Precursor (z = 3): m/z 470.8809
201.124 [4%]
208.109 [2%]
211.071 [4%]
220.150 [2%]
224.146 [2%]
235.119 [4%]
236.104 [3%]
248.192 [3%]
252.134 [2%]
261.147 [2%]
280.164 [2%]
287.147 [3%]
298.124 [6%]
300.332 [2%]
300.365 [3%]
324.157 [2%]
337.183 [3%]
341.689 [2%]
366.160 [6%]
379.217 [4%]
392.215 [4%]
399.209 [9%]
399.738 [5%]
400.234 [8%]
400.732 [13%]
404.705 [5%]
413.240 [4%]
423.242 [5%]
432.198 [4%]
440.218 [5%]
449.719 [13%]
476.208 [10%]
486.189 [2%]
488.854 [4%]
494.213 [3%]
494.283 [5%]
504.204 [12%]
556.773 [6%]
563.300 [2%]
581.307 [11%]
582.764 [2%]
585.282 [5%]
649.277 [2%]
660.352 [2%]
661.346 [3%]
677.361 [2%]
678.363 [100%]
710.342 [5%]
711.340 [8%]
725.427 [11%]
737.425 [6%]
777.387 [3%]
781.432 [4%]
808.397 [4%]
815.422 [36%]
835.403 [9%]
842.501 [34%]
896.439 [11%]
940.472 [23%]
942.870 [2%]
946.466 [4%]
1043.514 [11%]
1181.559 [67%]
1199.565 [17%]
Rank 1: ISS[Phospho]PMHPSAGGQR[Label:13C(6)] (98%)
Modified residues: phosphorylation on S3 and a heavy SILAC label on R13; Chemical formula: C48[13C]6H90N19O21PS; Theoretical neutral mass: 1409.6218 Da; Mass error: -0.7 ppm; Intensity explained: 39%; From protein: Transcription elongation factor SPT5 (SUPT5H, O00267); Protein positions: 669-681; Precursor neutral mass: 1409.621 Da; Order taken from the database: G10-R13
Peak identities: {"b2+": 201.124, "internal-PMH": 366.160, "y8-H2O++": 399.209, "y4+": 423.242, "y5+": 494.283, "y11-H3PO4++": 556.773, "y6-H2O+": 563.300, "y6+": 581.307, "y12++": 649.277, "y7-H2O+": 660.352, "y7+": 678.363, "y8+": 815.422, "y9+": 946.466, "y10+": 1043.514, "y12-H3PO4+": 1199.565}

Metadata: The sample analysed here came from Homo sapiens. Protease: trypsin. Instrument for these spectra: Q Exactive HF-X. These are deconvoluted peaks, so an ion of higher charge, the precursor included, can appear at its 1+ m/z.